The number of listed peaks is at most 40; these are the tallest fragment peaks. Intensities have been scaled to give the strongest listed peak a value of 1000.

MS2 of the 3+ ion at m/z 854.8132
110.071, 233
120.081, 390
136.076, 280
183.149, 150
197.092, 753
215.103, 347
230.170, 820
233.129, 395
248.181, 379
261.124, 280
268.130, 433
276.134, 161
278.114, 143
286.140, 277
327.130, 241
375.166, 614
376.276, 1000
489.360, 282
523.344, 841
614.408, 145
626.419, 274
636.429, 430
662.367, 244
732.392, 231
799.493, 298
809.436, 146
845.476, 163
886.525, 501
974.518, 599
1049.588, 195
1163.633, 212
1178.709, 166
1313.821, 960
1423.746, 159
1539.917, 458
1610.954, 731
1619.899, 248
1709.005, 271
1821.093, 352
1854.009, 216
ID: (+229.16)-TIVAINK(+229.16)DPEAPIFQVADY, doubtful, 30% or another sequence or form, leaning, 70%
Measured neutral mass: 2561.418 Da
Fragment assignments:
| m/z | ion |
|---|---|
| 614.41 | b4 |
| 1313.82 | b8 |
| 1539.92 | b10 |
| 1610.95 | b11 |
| 1821.09 | b13 |
| 286.14 | internal-VAD |
| 120.08 | imm F |
| 136.08 | imm Y |
| 230.17 | cleaved tag |

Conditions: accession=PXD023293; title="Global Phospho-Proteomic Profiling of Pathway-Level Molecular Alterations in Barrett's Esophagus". The sample material stems from Homo sapiens. Experimental condition: material: esophageal biopsy; multiplexed: Barrett's esophagus, paired adjacent normal and non-Barrett's control biopsies. The protein sample was treated with trypsin for digestion. The peptides were measured on Q Exactive HF-X. Multiply charged fragments may be listed at their singly charged m/z, since the data were charge-deconvoluted.